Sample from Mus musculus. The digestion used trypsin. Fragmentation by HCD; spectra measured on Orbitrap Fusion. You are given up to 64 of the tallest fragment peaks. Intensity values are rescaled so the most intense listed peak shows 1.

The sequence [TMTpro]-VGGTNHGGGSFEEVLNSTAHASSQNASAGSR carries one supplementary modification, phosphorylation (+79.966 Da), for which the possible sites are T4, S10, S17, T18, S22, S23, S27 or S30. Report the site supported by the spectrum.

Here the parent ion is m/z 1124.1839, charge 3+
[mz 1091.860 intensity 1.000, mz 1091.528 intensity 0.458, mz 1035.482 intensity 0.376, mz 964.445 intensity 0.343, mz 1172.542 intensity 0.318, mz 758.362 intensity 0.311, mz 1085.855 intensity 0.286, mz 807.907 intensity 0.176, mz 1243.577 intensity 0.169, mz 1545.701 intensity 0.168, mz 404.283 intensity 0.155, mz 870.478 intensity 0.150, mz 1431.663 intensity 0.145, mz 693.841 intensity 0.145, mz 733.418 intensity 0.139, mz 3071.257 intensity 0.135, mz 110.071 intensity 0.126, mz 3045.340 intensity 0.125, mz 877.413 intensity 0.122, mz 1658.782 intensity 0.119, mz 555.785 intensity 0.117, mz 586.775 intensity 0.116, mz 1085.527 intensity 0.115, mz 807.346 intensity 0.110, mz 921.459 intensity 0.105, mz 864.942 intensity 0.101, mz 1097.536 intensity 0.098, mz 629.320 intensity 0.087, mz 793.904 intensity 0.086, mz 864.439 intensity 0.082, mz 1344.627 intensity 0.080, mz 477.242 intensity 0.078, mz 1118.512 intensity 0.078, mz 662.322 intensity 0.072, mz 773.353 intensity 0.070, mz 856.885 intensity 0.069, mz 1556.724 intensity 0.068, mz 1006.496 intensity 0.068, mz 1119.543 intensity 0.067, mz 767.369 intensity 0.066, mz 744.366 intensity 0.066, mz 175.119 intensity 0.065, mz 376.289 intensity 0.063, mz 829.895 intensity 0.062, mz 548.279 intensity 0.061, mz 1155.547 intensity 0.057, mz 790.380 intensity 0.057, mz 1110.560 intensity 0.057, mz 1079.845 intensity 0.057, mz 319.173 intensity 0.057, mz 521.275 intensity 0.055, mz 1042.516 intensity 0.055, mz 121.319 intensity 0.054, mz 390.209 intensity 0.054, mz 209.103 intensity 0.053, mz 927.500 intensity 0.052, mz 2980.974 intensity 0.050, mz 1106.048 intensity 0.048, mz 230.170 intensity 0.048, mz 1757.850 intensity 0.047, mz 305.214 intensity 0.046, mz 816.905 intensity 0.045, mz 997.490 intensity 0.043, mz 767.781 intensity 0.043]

The residue carrying it is S10: [TMTpro]-VGGTNHGGGS[Phospho]FEEVLNSTAHASSQNASAGSR. When tested against b9++ at 521.275, b5 at 733.418 and b6 at 870.478, the placement at S10 holds and the placement at T4 does not. Placement on S10 fits y15 at 1431.663, y16 at 1545.701 and y17 at 1658.782; placement on S17 does not. With the modification on S10 there is a fit to y15 at 1431.663, y16 at 1545.701 and y17 at 1658.782; with it on T18 there is not.

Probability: 99%
Identified fragments:
ion	m/z
imm H	110.07
y1	175.12
AH internal	209.10
tag ion	305.21
y3	319.17
a1	376.29
y4	390.21
b1	404.28
y5	477.24
b9++	521.28
y6	548.28
b10-H3PO4++	555.79
y12++	586.78
b11-H3PO4++	629.32
y7	662.32
b12-H3PO4++	693.84
b5	733.42
b13-H3PO4++	758.36
y16++	773.35
y8	790.38
b13++	807.35
y17++	829.90
b14++	856.89
b15-H3PO4++	864.44
b15-H3PO4++ M+1	864.94
b6	870.48
y9	877.41
b16-H3PO4++	921.46
b7	927.50
y10	964.45
y11	1035.48
prec-H3PO4+++	1091.53
prec-H3PO4+++ M+1	1091.86
b10-H3PO4	1110.56
prec-NH3+++	1118.51
b20-H3PO4++	1119.54
y12	1172.54
y13	1243.58
y14	1344.63
y15	1431.66
y16	1545.70
y17	1658.78
y18	1757.85